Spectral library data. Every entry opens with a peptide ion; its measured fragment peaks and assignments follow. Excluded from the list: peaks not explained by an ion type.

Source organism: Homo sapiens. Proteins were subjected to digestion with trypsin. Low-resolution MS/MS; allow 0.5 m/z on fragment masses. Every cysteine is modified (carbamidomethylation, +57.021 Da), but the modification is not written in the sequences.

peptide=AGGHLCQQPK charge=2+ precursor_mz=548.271
(110.1 : 26) [imm H]
(129.1 : 66) [b2]
(147.1 : 17) [y1]
(226.1 : 26) [y2-18]
(244.2 : 100) [y2]
(323.2 : 60) [b4]
(354.2 : 13) [y3-18]
(355.1 : 19) [y3-17]
(408.2 : 19) [a5]
(436.2 : 39) [b5]
(455.7 : 57) [y7^2]
(484.7 : 56) [y8^2]
(500.3 : 17) [y4]
(512.7 : 59) [y9^2]
(539.1 : 63) [parent-18^2]
(596.2 : 20) [b6]
(660.3 : 57) [y5]
(724.3 : 25) [b7]
(773.3 : 60) [y6]
(774.3 : 20) [y6 M+1]
(835.3 : 13) [b8-17]
(852.4 : 47) [b8]
(853.3 : 20) [b8 M+1]
Probability correct: 99%